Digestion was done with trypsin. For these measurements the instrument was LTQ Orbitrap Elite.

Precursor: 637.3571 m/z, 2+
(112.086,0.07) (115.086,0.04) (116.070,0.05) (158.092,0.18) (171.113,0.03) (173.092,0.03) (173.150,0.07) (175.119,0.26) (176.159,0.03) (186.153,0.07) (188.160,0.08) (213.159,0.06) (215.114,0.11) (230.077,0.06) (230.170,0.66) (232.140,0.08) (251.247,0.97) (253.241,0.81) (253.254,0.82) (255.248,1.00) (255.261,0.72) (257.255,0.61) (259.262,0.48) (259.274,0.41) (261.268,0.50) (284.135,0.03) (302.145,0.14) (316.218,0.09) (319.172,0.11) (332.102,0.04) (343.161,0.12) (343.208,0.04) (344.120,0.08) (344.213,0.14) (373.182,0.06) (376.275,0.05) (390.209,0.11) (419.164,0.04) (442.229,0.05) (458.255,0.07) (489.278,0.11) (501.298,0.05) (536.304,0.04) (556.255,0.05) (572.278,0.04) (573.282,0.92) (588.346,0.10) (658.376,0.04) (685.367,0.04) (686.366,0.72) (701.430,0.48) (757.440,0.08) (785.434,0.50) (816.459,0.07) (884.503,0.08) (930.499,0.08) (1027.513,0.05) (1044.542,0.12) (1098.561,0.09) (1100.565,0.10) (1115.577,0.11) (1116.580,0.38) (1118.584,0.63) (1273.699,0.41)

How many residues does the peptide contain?
The peptide has 10 residues.

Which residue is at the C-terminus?
Arginine, i.e. R.

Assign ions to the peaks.
y1 +R (175.119); y2 +G (232.140); y3 +S (319.172); y4 +A (390.209); y5 +V (489.278); y6 +V (588.346); y7 +L (701.430); y8 +D (816.459); y9 +N (930.499); b1 +(+229.16)-N (344.213); b2 +N (458.255); b3 +D (573.282); b4 +L (686.366); b5 +V (785.434); b6 +V (884.503); y1-NH3 (158.092); y2-NH3 (215.114); y3-NH3 (302.145); y4-NH3 (373.182); b3-NH3 (556.255); a1 (316.218); a4 (658.376); a5 (757.440); prec (1273.699); int(NDL) (343.161); int(NDLV) (442.229); imm. R-NH3 (112.086); tag ion (230.170)

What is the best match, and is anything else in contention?
(+229.16)-NNDLVVASGR
Conf.: 99%

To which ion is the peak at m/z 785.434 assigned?
m/z 785.434 is b5: the first 5 residues (NNDLV), charge 1+.

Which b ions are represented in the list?
b1, b2, b3, b4, b5 and b6.

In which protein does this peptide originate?
Obscurin-RhoGEF (MGAL_10B050380, A0A8B6D3Z8), residues 555 to 564.